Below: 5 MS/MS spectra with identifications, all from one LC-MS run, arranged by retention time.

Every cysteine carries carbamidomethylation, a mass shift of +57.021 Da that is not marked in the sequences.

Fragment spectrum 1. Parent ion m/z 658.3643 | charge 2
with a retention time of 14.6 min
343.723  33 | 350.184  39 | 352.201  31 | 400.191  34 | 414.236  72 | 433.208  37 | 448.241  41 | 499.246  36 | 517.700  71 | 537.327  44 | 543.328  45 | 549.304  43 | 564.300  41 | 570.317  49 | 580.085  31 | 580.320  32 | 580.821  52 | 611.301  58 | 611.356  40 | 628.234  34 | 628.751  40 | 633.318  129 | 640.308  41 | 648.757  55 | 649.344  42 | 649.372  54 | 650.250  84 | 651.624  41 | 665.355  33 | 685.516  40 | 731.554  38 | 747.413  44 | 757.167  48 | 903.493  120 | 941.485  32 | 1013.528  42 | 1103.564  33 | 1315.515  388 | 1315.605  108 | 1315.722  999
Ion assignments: precursor = 1315.722, y6 = 633.318, b4 = 414.236, precursor-H2O++ = 649.372, b6 = 570.317, y10-H2O = 1013.528, y4 = 433.208, y11++ = 580.320
Candidates, best first:
  VGKEGVITVNDGK | 0.90
Mods: none
Formula: C56H98N16O20
Calculated mass: 1314.7143 Da
Bond coverage: 5 of 12
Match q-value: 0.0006

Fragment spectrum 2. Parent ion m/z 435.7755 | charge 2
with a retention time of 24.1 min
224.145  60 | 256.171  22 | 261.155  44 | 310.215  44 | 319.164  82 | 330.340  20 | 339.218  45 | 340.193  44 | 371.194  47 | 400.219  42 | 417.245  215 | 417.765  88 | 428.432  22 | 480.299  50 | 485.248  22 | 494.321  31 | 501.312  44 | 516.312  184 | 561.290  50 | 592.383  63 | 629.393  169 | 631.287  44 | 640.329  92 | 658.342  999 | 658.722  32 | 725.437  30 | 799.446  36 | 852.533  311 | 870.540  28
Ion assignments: y4 = 417.245, y5 = 516.312, y6 = 629.393, b6-H2O = 592.383, y2 = 261.155, y4-NH3 = 400.219, precursor = 870.540
Candidates, best first:
  QLIVGVNK | 0.90
Mods: none
Formula: C39H71N11O11
Calculated mass: 869.5335 Da
Bond coverage: 4 of 7
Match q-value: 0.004

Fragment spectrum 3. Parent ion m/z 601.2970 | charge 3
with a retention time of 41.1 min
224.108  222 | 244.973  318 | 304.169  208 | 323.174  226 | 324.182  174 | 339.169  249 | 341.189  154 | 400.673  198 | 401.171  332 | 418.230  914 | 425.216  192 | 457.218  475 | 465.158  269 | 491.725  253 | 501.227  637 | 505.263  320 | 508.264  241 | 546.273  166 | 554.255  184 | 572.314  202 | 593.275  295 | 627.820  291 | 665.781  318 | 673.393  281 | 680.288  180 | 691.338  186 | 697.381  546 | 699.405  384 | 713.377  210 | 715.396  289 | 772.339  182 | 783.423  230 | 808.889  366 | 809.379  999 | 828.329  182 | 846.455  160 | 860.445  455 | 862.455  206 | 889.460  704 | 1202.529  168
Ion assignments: y8 = 889.460, b8++ = 457.218, y14++ = 808.889, y11++ = 627.820, b9-H2O++ = 491.725, b4++ = 224.108, b7++ = 400.673, b11 = 1202.529
Candidates, best first:
  GKCTTDHISMAGPWLK | 0.90
Mods: only the fixed ones
Formula: C78H124N22O23S2
Calculated mass: 1800.8651 Da
Bond coverage: 6 of 15
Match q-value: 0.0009

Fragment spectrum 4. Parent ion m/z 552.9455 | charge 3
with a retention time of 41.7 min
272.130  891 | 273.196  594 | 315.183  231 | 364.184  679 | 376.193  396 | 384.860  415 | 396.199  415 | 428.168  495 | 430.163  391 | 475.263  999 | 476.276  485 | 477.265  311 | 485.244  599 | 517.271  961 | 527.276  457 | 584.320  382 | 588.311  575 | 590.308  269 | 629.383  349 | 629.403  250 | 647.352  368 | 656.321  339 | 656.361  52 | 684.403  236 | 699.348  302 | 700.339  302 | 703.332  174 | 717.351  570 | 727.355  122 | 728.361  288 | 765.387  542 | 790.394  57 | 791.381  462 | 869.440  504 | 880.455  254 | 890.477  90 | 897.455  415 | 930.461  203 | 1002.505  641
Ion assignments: y5 = 517.271, y6 = 588.311, y7 = 717.351, b10 = 869.440, b7 = 656.321, y7-H2O = 699.348, y10 = 930.461, b8 = 727.355
Candidates, best first:
  LAAEAEAAAAAEAEAAAR | 0.90
Mods: none
Formula: C68H113N21O27
Calculated mass: 1655.8115 Da
Bond coverage: 6 of 17
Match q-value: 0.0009

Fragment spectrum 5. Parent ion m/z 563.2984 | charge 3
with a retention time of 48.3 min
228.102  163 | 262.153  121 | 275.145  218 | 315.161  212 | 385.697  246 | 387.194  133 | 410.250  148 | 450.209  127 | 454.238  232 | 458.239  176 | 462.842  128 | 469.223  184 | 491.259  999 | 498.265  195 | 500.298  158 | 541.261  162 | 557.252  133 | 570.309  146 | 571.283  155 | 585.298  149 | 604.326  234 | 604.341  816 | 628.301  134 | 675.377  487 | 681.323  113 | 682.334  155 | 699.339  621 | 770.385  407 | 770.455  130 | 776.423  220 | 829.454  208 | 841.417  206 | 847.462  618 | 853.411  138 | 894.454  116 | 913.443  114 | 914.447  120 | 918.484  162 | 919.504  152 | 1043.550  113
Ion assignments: y5 = 491.259, y6 = 604.341, b10 = 699.339, y9 = 847.462, y7 = 675.377, b11 = 770.385, y8 = 776.423, y9-H2O = 829.454, b12 = 841.417, y10 = 918.484, b9 = 628.301, y4-NH3 = 387.194, b13-H2O = 894.454, b10-H2O = 681.323, y12-NH3 = 1043.550
Candidates, best first:
  AAGGSAAAAAAAATALSSAAR | 0.90
Mods: none
Formula: C68H118N24O26
Calculated mass: 1686.8649 Da
Bond coverage: 8 of 20
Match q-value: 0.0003

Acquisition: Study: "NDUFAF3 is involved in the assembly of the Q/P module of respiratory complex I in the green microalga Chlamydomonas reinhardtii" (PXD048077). Species sampled: Chlamydomonas reinhardtii. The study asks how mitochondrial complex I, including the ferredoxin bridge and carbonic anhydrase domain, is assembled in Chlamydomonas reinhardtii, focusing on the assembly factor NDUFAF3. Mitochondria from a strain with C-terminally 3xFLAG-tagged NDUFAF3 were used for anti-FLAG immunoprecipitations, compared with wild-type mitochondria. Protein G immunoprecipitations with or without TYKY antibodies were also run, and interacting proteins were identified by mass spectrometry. The sample: material: purified mitochondria; extract: immunoprecipitation eluate. Protease: trypsin. Mass spectrometer used: Q Exactive.